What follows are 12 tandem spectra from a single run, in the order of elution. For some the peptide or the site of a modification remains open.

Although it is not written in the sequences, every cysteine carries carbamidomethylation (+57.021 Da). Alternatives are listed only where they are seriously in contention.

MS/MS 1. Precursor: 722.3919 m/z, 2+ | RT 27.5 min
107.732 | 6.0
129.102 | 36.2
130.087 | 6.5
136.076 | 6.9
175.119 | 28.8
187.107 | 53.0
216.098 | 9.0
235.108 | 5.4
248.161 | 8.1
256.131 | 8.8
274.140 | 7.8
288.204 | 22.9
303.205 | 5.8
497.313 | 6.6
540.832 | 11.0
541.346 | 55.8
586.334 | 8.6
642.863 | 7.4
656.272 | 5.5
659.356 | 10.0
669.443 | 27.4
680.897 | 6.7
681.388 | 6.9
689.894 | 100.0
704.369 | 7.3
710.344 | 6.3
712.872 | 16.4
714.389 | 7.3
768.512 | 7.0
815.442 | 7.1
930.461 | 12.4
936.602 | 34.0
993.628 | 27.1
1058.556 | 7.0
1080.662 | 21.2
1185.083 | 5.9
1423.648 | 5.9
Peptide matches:
* TGGM(ox)SGPAVKPVAVR with an M+1 precursor 0.99
Theoretical neutral mass: 1441.7711 Da
Matched intensity: 54%
Cleavages seen: 9 of 14
Order taken from the database: T1-G2, P7-A8, P11-V14
Peaks accounted for:
- y1 +R, 175.119
- y5, 541.346
- y6 +K, 669.443
- y7 +V, 768.512
- y9 +PA, 936.602
- y10 +G, 993.628
- y10++, 497.313
- y11 +S, 1080.662
- y11++, 540.832
- y13++ +GM(ox), 642.863
- b3 +TGG, 216.098
- p-CH4SO++, 689.894

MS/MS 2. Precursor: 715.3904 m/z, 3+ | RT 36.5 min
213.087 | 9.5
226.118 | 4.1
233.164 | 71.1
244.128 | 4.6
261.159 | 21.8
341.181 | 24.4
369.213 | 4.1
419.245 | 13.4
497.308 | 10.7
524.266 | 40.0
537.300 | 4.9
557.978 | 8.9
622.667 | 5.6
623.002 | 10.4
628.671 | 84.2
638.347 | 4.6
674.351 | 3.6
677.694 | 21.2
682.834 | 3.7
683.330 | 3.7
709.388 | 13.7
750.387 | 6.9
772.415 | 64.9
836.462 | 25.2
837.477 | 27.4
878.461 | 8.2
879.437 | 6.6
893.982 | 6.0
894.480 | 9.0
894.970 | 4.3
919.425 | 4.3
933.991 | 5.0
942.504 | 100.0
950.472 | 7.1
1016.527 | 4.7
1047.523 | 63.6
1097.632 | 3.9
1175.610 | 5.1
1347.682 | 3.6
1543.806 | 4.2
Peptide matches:
* IFPDKPVTAKPAETR(me)MGSGK 0.70
* IFPDKPVTAKPAE(me)TRMGSGK 0.05
Localization is not certain.
Peaks accounted for, taking the likeliest candidate:
- y7, 750.387
- y8 +E, 879.437
- y9 +A, 950.472
- y10 +P, 1047.523
- y10++, 524.266
- y11 +K, 1175.610
- y13++ +TA, 674.351
- y15 +PV, 1543.806
- y15++, 772.415
- y16++ +K, 836.462
- y17++ +D, 893.982
- y18++ +P, 942.504
- y18+++, 628.671
- y19+++ +F, 677.694
- b2 +IF, 261.159
- b10, 1097.632
- y18-NH3++, 933.991
- b6-NH3++, 341.181
- a2, 233.164
- p-H2O+++, 709.388
- int. PD, 213.087
- int. DK, 244.128
- int. PVTA, 369.213
- int. PVTAK, 497.308
- int. PDKPV, 537.300
- int. PDKPVT, 638.347
- y17++ M+1, 894.480

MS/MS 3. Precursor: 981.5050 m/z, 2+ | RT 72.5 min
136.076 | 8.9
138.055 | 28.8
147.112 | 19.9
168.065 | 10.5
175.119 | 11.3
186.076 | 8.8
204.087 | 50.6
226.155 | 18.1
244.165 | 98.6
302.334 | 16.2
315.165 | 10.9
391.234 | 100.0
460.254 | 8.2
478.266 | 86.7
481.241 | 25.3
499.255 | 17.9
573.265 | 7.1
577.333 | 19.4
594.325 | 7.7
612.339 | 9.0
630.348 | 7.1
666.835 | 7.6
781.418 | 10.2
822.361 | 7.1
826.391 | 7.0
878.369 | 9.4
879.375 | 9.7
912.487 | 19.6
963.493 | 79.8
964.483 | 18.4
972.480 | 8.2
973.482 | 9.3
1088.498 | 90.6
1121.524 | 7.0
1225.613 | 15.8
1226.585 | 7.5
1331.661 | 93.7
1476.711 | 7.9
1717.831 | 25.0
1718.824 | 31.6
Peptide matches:
* NSLTTLPIGGGKGGSDFDPK with an M+1 precursor 0.90
Theoretical neutral mass: 1959.9902 Da
Matched intensity: 34%
Cleavages seen: 6 of 19
Order taken from the database: N1-L3, T4-L6, P7-I8, G9-K12, G13-D18
Peaks accounted for:
- y1 +K, 147.112
- y2 +P, 244.165
- y8, 822.361
- y12, 1121.524
- y14 +PI, 1331.661
- b3 +NSL, 315.165
- b6 +TTL, 630.348
- b18, 1717.831
- y2-H2O, 226.155
- b5-H2O, 499.255
- b6-H2O, 612.339
- p-NH3++, 972.480
- b18 M+1, 1718.824

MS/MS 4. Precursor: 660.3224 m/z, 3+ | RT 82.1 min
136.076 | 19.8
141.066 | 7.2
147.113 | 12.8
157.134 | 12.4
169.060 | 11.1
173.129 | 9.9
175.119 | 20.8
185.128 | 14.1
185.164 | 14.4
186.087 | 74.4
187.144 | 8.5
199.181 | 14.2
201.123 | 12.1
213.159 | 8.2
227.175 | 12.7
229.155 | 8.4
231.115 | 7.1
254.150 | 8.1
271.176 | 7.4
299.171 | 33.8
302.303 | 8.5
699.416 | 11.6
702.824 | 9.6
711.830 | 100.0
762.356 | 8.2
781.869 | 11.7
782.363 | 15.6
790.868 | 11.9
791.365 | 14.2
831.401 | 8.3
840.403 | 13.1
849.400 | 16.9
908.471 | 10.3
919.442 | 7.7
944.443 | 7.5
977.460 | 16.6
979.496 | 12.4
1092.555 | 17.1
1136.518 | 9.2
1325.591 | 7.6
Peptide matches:
* ANIVGTPGSGFGAHGEGFFR with an M+1 precursor 0.90
Theoretical neutral mass: 1976.9493 Da
Matched intensity: 58%
Cleavages seen: 9 of 19
Order taken from the database: A1-N2, G8-F11, G12-A13, H14-F19
Peaks accounted for:
- y1 +R, 175.119
- y7, 849.400
- y9 +GA, 977.460
- y13, 1325.591
- y14++ +P, 711.830
- y15++ +T, 762.356
- y16++ +G, 790.868
- y17++ +V, 840.403
- b2 +AN, 186.087
- b3 +I, 299.171
- y14-H2O++, 702.824
- b2-NH3, 169.060
- a3, 271.176
- int. IV-CO, 185.164
- int. IV, 213.159
- y16++ M+1, 791.365

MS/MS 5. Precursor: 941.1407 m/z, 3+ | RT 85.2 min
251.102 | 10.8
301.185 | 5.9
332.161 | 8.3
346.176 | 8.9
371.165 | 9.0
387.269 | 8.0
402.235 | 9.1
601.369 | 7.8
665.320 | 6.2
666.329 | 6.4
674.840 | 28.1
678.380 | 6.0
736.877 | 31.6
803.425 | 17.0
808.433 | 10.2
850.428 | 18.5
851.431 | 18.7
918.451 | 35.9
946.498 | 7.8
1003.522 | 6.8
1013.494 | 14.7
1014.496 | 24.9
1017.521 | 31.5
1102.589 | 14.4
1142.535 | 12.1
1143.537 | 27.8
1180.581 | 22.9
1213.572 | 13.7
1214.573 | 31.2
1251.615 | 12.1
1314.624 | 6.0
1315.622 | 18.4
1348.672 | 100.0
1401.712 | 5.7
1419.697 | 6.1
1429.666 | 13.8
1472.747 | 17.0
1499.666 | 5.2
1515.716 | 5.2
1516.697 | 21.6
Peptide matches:
* AAYSSGKPALGVGAGNAPAYVDSDVDIVR with an M+1 precursor 0.90
Theoretical neutral mass: 2819.4090 Da
Matched intensity: 59%
Cleavages seen: 13 of 28
Order taken from the database: A1-K7, P8-L10, G13-N16, S23-D24, V25-D26, I27-R29
Peaks accounted for:
- y3 +IVR, 387.269
- y5 +VD, 601.369
- y5++, 301.185
- y7 +SD, 803.425
- y8 +D, 918.451
- y9 +V, 1017.521
- y10 +Y, 1180.581
- y11 +A, 1251.615
- y12 +P, 1348.672
- y12++, 674.840
- y13 +A, 1419.697
- b7, 665.320
- b10 +PAL, 946.498
- b11 +G, 1003.522
- b12 +V, 1102.589
- b16, 1401.712
- b17 +A, 1472.747
- b17++, 736.877
- y12-NH3++, 666.329
- int. YS, 251.102
- int. PAY, 332.161

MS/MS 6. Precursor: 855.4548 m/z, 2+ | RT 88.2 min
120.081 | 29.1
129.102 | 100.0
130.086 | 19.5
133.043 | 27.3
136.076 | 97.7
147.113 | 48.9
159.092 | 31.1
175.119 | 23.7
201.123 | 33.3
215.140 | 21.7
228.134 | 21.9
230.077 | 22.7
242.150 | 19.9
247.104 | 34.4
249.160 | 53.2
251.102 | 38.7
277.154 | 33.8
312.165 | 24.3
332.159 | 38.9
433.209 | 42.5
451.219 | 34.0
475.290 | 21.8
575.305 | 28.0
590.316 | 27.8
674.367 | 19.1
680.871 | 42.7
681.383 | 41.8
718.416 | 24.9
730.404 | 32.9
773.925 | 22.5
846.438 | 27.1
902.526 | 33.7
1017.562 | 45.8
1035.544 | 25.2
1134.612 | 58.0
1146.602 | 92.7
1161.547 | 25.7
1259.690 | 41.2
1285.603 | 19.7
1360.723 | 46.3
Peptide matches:
* GMIQQVQHLVKVEEA with an M+1 precursor 0.35
Peaks accounted for:
- y5, 575.305
- y6 +V, 674.367
- b9, 1035.544
- b10 +V, 1134.612
- p-NH3++, 846.438

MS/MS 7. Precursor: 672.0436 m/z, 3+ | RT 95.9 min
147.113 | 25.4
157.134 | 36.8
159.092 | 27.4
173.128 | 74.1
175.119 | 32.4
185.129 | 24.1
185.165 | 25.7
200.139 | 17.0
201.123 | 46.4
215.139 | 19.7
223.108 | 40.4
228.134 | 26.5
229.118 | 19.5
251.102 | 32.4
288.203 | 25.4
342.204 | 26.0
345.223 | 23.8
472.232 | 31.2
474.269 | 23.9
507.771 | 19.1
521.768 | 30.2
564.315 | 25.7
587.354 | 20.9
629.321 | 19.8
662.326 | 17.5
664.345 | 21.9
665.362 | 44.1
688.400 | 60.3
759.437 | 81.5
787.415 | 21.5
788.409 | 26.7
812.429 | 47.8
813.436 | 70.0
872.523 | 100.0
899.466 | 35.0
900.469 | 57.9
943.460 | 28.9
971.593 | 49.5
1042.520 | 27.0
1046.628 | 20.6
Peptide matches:
* SLGSNNKQNVVLATIEGLR with an M+1 precursor 0.99
Theoretical neutral mass: 2012.1015 Da
Matched intensity: 52%
Cleavages seen: 11 of 18
Order taken from the database: S1-L2, G3-N9
Peaks accounted for:
- y1 +R, 175.119
- y2 +L, 288.203
- y3 +G, 345.223
- y4 +E, 474.269
- y5 +I, 587.354
- y6 +T, 688.400
- y7 +A, 759.437
- y8 +L, 872.523
- y9 +V, 971.593
- b2 +SL, 201.123
- b9, 943.460
- b9++, 472.232
- b10 +V, 1042.520
- b10++, 521.768
- a2, 173.128
- int. LA-CO, 157.134
- int. LA, 185.129
- int. TI, 215.139

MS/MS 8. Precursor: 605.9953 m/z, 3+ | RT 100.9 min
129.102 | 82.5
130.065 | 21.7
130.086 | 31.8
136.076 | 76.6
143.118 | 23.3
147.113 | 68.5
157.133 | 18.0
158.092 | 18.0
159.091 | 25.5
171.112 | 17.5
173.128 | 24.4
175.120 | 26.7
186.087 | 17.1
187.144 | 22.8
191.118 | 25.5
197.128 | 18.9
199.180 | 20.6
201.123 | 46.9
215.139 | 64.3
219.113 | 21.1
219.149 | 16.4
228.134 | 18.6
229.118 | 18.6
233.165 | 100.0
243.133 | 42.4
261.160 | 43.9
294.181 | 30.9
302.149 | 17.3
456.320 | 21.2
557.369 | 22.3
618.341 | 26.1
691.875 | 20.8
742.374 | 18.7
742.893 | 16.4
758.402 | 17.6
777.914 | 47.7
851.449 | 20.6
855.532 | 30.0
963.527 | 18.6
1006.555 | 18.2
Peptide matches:
* IFATFTQEQVDKIFK with an M+1 precursor 0.99
Theoretical neutral mass: 1813.9614 Da
Matched intensity: 40%
Cleavages seen: 7 of 14
Order taken from the database: A3-T4, T6-Q7, E8-I13
Peaks accounted for:
- y1 +K, 147.113
- y2 +F, 294.181
- y8, 1006.555
- y10++ +TQ, 618.341
- y11++ +F, 691.875
- y13++ +AT, 777.914
- y14++ +F, 851.449
- b2 +IF, 261.160
- y1-H2O, 129.102
- y1-NH3, 130.086
- a2, 233.165

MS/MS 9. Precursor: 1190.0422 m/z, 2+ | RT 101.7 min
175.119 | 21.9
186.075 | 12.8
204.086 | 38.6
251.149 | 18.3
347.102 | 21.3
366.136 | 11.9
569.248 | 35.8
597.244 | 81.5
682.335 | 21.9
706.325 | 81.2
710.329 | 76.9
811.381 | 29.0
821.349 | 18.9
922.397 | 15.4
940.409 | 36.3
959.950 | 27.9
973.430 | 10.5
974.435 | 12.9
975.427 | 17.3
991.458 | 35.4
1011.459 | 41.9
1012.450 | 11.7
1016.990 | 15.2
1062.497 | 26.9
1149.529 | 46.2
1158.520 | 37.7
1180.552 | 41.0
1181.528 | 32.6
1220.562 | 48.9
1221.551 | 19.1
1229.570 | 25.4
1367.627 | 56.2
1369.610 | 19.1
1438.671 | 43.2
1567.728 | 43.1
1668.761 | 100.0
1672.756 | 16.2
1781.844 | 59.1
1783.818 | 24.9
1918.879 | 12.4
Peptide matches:
* ACDLHLTEAFASAGLDSGSNWR with an M+1 precursor 0.99
Theoretical neutral mass: 2377.0757 Da
Matched intensity: 86%
Cleavages seen: 14 of 21
Order taken from the database: A1-D3, G14-L15, S17-W21
Peaks accounted for:
- y1 +R, 175.119
- y6, 706.325
- y7 +D, 821.349
- y9 +GL, 991.458
- y10 +A, 1062.497
- y11 +S, 1149.529
- y12 +A, 1220.562
- y13 +F, 1367.627
- y14 +A, 1438.671
- y15 +E, 1567.728
- y16 +T, 1668.761
- y17 +L, 1781.844
- y18 +H, 1918.879
- y18++, 959.950
- b3 +ACD, 347.102
- b5 +LH, 597.244
- b6 +L, 710.329
- b7 +T, 811.381
- b8 +E, 940.409
- b9 +A, 1011.459
- b10 +F, 1158.520
- b11 +A, 1229.570
- b16, 1672.756
- y9-NH3, 974.435
- b8-H2O, 922.397
- b13-H2O, 1369.610
- a5, 569.248
- a6, 682.335
- p-H2O++, 1180.552
- int. LH, 251.149

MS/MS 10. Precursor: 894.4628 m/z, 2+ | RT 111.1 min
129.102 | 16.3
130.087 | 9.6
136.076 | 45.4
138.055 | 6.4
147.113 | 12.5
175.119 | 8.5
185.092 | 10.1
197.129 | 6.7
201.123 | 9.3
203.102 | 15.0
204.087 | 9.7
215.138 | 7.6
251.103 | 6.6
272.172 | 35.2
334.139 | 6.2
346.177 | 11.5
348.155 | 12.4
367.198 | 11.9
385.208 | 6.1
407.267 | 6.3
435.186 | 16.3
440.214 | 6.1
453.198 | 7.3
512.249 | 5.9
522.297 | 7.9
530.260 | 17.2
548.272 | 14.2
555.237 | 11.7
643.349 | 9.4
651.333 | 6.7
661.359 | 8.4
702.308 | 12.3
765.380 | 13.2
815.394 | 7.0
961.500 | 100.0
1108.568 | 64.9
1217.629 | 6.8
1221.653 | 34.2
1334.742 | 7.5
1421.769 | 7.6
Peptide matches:
* TTYSLLFPVNEDFLK with an M+1 precursor 0.99
Theoretical neutral mass: 1785.9189 Da
Matched intensity: 76%
Cleavages seen: 11 of 14
Order taken from the database: P8-V9, F13-L14
Peaks accounted for:
- y1 +K, 147.113
- y3 +FL, 407.267
- y4 +D, 522.297
- y5 +E, 651.333
- y6 +N, 765.380
- y8 +PV, 961.500
- y9 +F, 1108.568
- y10 +L, 1221.653
- y11 +L, 1334.742
- y12 +S, 1421.769
- b2 +TT, 203.102
- b4 +YS, 453.198
- y1-H2O, 129.102
- y1-NH3, 130.087
- b2-H2O, 185.092
- b3-H2O, 348.155
- b4-H2O, 435.186
- b5-H2O, 548.272
- b6-H2O, 661.359
- int. PV, 197.129
- int. SL, 201.123
- int. YS, 251.103
- int. PVNE, 440.214
- int. PVNED, 555.237
- int. PVNEDF, 702.308
- Imm-Y, 136.076

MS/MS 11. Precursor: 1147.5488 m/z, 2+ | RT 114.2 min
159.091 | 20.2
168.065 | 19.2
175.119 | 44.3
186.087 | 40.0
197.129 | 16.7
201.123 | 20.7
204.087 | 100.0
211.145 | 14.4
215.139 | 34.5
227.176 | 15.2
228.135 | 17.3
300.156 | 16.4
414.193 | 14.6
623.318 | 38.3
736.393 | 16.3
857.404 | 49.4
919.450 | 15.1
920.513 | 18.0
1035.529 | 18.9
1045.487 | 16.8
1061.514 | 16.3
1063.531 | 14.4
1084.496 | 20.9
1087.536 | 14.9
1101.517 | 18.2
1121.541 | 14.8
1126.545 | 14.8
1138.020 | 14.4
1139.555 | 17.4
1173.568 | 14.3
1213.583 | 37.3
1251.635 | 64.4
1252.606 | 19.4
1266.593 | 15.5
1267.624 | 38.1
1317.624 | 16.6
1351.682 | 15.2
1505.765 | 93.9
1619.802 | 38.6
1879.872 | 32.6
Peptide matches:
* NAN(deam)IMENPEMLDALIGVYER with an M+1 precursor 0.85
Theoretical neutral mass: 2292.0766 Da
Matched intensity: 37%
Cleavages seen: 9 of 19
Order taken from the database: N1-A2, N3-I4, M5-E6, P8-L11, A13-L14, G16-E19
Peaks accounted for:
- y1 +R, 175.119
- y5, 623.318
- y6 +I, 736.393
- y8 +AL, 920.513
- y9 +D, 1035.529
- y13, 1505.765
- y14 +N, 1619.802
- y16 +ME, 1879.872
- b2 +NA, 186.087
- b4 +N(deam)I, 414.193
- y18-H2O++, 1045.487
- p-H2O++, 1138.020
- int. AN(deam)I, 300.156

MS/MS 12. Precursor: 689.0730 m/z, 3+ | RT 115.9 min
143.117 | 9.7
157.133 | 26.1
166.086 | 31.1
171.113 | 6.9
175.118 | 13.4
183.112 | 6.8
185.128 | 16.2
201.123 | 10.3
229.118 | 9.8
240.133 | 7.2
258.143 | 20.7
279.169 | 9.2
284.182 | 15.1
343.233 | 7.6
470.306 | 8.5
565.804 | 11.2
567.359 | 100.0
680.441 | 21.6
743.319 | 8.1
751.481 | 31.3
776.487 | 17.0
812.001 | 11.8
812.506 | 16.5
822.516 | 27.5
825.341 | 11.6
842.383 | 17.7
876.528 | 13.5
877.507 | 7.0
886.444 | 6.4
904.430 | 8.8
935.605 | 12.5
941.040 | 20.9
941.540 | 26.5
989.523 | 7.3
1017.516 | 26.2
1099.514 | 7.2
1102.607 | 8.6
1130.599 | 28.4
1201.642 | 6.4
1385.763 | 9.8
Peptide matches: unidentified

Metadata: Proteolytic enzyme: trypsin.